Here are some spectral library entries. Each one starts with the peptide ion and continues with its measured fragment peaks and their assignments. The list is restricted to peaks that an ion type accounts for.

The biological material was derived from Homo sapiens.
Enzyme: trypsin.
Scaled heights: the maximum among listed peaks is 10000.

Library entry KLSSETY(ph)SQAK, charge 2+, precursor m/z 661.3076
242.184 893 [b(2)]
329.222 728 [b(3)]
346.206 476 [y(3)]
416.245 615 [b(4)]
433.240 1917 [y(4)]
436.184 318 [b(7)-18^2+]
545.293 769 [b(5)]
588.253 491 [b(10)^2+]
597.257 711 [y(10)^2+]
612.319 807 [precursor-98^2+]
628.324 425 [b(6)-18]
646.340 531 [b(6)]
652.303 6372 [precursor-18^2+]
652.799 8045 [precursor-17^2+]
676.274 1002 [y(5)]
777.319 3015 [y(6)]
888.355 704 [y(7)-18]
889.373 1075 [b(7)]
906.361 1436 [y(7)]
976.382 315 [y(8)-17]
976.404 1363 [b(8)]
993.396 3830 [y(8)]
1062.410 490 [y(9)-18]
1080.428 10000 [y(9)]
1104.465 326 [b(9)]
1175.490 480 [b(10)]
1176.499 1012 [y(10)-17]
1193.519 4218 [y(10)]
Reliability: almost certain, 99%